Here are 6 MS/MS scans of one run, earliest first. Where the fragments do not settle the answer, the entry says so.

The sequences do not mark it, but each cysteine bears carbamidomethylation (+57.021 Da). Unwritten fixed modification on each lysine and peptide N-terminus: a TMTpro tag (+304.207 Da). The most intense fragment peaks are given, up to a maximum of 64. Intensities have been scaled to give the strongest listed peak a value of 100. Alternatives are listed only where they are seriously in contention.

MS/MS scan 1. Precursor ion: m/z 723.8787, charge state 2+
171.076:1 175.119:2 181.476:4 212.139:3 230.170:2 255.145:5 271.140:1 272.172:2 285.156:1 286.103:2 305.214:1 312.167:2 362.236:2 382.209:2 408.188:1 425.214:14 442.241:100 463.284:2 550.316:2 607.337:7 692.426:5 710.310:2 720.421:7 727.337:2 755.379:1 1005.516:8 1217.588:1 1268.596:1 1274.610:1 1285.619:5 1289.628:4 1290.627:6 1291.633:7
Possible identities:
* GTSGLP[Oxidation]GDP[Oxidation]GPR [70%]
* something unlisted [30%]
Ions assigned: 175.119 = y1; 272.172 = y2; 442.241 = y4; 727.337 = y7; 362.236 = b1; 463.284 = b2; 550.316 = b3; 607.337 = b4; 720.421 = b5; 1005.516 = b8; 255.145 = y2-NH3; 312.167 = y3-NH3; 425.214 = y4-NH3; 710.310 = y7-NH3; 692.426 = a5; 171.076 = int(P[Oxidation]G); 286.103 = int(P[Oxidation]GD); 305.214 = intact tag

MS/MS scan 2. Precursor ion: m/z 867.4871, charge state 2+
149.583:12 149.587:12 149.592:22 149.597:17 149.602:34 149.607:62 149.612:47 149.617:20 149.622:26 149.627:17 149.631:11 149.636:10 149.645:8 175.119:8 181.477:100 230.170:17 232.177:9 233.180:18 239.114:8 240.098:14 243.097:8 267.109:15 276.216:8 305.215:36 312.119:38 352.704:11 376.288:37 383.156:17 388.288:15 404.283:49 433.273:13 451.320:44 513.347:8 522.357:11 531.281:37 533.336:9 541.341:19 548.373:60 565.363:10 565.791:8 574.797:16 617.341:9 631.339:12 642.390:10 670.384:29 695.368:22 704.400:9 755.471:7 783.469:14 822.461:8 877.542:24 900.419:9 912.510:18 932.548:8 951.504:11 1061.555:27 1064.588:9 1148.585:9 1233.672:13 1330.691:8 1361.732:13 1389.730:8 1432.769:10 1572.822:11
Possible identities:
* VHELEQQ[Deamidated]NK [65%]
* VHELEQ[Deamidated]QNK [30%]
Ions assigned under the best match: 451.320 = y1; 565.363 = y2; 822.461 = y4; 951.504 = y5; 1064.588 = y6; 1330.691 = y8; 404.283 = b1; 541.341 = b2; 670.384 = b3; 783.469 = b4; 912.510 = b5; 376.288 = a1; 513.347 = a2; 642.390 = a3; 755.471 = a4; 305.215 = intact tag

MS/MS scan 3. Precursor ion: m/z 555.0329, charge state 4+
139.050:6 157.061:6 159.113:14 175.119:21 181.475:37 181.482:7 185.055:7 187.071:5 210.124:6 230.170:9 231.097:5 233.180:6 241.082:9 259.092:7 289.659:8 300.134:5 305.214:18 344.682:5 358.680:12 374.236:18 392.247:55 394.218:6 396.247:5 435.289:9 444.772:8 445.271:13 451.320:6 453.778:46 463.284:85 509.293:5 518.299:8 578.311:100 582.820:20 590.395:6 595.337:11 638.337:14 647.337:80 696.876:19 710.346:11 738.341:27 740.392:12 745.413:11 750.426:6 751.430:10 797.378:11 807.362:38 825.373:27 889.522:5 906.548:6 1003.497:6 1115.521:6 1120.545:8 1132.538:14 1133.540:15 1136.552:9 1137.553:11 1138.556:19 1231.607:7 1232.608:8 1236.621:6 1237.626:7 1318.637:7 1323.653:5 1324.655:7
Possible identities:
* SADCSVEEEPW[Oxidation]KR [60%]
* SADCSVEEEP[Oxidation]WKR [10%]
* something unlisted [30%]
Ions assigned under the best match: 175.119 = y1; 906.548 = y4; 453.778 = y4(2+); 518.299 = y5(2+); 582.820 = y6(2+); 647.337 = y7(2+); 696.876 = y8(2+); 740.392 = y9(2+); 392.247 = b1; 463.284 = b2; 578.311 = b3; 738.341 = b4; 825.373 = b5; 590.395 = y2-NH3; 889.522 = y4-NH3; 509.293 = y5-H2O(2+); 638.337 = y7-H2O(2+); 445.271 = b2-H2O; 807.362 = b5-H2O; 435.289 = a2; 710.346 = a4; 797.378 = a5; 187.071 = int(AD); 231.097 = int(EE-CO); 241.082 = int(EE-H2O); 259.092 = int(EE); 300.134 = int(PW[Oxidation]); 305.214 = intact tag

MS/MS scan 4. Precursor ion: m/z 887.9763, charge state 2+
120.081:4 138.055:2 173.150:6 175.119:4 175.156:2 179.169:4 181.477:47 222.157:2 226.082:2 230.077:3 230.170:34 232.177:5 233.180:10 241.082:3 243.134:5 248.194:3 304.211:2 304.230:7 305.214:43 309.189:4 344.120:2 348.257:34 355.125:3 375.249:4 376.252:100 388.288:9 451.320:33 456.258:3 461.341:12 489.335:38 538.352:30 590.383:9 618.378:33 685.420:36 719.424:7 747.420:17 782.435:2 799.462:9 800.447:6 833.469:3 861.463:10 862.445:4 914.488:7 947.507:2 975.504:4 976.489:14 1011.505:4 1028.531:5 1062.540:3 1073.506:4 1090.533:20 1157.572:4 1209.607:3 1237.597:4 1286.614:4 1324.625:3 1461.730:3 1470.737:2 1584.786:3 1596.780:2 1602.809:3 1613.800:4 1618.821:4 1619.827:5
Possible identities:
* AIEENNN[Deamidated]FSK [40%]
* AIEENN[Deamidated]NFSK [30%]
* ALEENN[Deamidated]NFSK [30%]
Ions assigned under the best match: 451.320 = y1; 538.352 = y2; 685.420 = y3; 800.447 = y4; 914.488 = y5; 1028.531 = y6; 1157.572 = y7; 1286.614 = y8; 376.252 = b1; 489.335 = b2; 618.378 = b3; 747.420 = b4; 861.463 = b5; 975.504 = b6; 1090.533 = b7; 1237.597 = b8; 1324.625 = b9; 782.435 = y4-H2O; 1011.505 = y6-NH3; 1073.506 = b7-NH3; 348.257 = a1; 461.341 = a2; 590.383 = a3; 719.424 = a4; 833.469 = a5; 947.507 = a6; 1062.540 = a7; 1209.607 = a8; 230.077 = int(NN[Deamidated]); 243.134 = int(IE); 344.120 = int(NNN[Deamidated]); 120.081 = immonium F; 305.214 = intact tag

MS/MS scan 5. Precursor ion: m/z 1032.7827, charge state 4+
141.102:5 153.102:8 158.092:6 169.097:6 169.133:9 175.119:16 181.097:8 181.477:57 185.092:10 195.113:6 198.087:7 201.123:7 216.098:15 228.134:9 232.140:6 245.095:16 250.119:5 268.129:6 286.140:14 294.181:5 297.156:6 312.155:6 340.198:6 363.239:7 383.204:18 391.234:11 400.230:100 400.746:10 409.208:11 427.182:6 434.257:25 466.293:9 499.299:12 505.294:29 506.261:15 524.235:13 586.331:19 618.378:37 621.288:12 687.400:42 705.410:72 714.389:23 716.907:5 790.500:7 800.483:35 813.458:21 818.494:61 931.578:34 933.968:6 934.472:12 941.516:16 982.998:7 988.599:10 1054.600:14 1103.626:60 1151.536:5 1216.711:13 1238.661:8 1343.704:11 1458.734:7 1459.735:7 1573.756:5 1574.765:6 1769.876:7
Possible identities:
* EALSIIGDINTTTVSTPM[Oxidation]PPPVDDSW[Oxidation]LQVQSVPAGR [55%]
* EALSIIGDINTTTVSTPMP[Oxidation]PPVDDSW[Oxidation]LQVQSVPAGR [5%]
* EALSIIGDINTTTVSTP[Oxidation]MPPPVDDSW[Oxidation]LQVQSVPAGR [5%]
* something unlisted [35%]
Ions assigned under the best match: 175.119 = y1; 232.140 = y2; 400.230 = y4; 499.299 = y5; 586.331 = y6; 714.389 = y7; 813.458 = y8; 941.516 = y9; 1054.600 = y10; 1343.704 = y12; 1458.734 = y13; 1573.756 = y14; 1769.876 = y16; 933.968 = y17(2+); 434.257 = b1; 505.294 = b2; 618.378 = b3; 705.410 = b4; 818.494 = b5; 931.578 = b6; 988.599 = b7; 1103.626 = b8; 1216.711 = b9; 158.092 = y1-NH3; 383.204 = y4-NH3; 1238.661 = y11-H2O; 687.400 = b4-H2O; 800.483 = b5-H2O; 790.500 = a5; 141.102 = int(PA-CO); 169.097 = int(PA); 195.113 = int(PP); 198.087 = int(NT-H2O); 201.123 = int(LS); 216.098 = int(NT); 228.134 = int(IN); 245.095 = int(PM[Oxidation]); 286.140 = int(IGD); 294.181 = int(PPV); 312.155 = int(PVD); 391.234 = int(PPPV); 409.208 = int(PPVD); 427.182 = int(PVDD); 506.261 = int(PPPVD); 524.235 = int(PPVDD); 621.288 = int(PPPVDD); 934.472 = y17(2+) isotope; 1459.735 = y13 isotope; 1574.765 = y14 isotope

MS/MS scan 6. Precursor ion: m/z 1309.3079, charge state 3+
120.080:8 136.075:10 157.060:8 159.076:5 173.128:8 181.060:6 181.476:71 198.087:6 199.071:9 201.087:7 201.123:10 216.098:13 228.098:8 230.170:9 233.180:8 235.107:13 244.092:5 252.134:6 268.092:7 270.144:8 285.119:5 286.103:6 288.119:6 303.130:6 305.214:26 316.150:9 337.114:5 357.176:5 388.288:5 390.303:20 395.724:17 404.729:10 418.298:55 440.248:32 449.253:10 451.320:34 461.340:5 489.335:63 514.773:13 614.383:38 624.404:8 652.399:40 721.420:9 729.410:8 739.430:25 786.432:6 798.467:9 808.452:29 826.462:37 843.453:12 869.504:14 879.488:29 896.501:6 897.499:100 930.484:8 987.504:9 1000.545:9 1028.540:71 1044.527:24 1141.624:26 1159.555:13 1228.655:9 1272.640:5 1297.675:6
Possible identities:
* LAYSSAMLSSAESSLDFSQSSSLLN[Deamidated]GGSGGDYK [90%]
Ions assigned: 451.320 = y1; 614.383 = y2; 729.410 = y3; 786.432 = y4; 843.453 = y5; 930.484 = y6; 987.504 = y7; 1044.527 = y8; 1159.555 = y9; 1272.640 = y10; 418.298 = b1; 489.335 = b2; 652.399 = b3; 739.430 = b4; 826.462 = b5; 897.499 = b6; 1028.540 = b7; 1141.624 = b8; 1228.655 = b9; 721.420 = b4-H2O; 808.452 = b5-H2O; 879.488 = b6-H2O; 1297.675 = b10-H2O; 390.303 = a1; 461.340 = a2; 624.404 = a3; 798.467 = a5; 869.504 = a6; 1000.545 = a7; 159.076 = int(SA); 173.128 = int(LS-CO); 198.087 = int(SQ-H2O); 201.087 = int(AE); 201.123 = int(LS); 216.098 = int(SQ); 235.107 = int(AY); 285.119 = int(SQS-H2O); 288.119 = int(SAE); 303.130 = int(SQS); 316.150 = int(SLD); 120.080 = immonium F; 136.075 = immonium Y; 305.214 = intact tag

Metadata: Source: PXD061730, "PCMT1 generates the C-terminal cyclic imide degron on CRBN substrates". Species in the dataset: Homo sapiens and Mus musculus. Experimental condition: run type: fraction series; material: hippocampus; tmt channels: wild type and Crbn knockout mice (4 each); fraction: 14. Enzyme used for proteolysis: trypsin. Instrument and fragmentation method: Orbitrap Eclipse, HCD.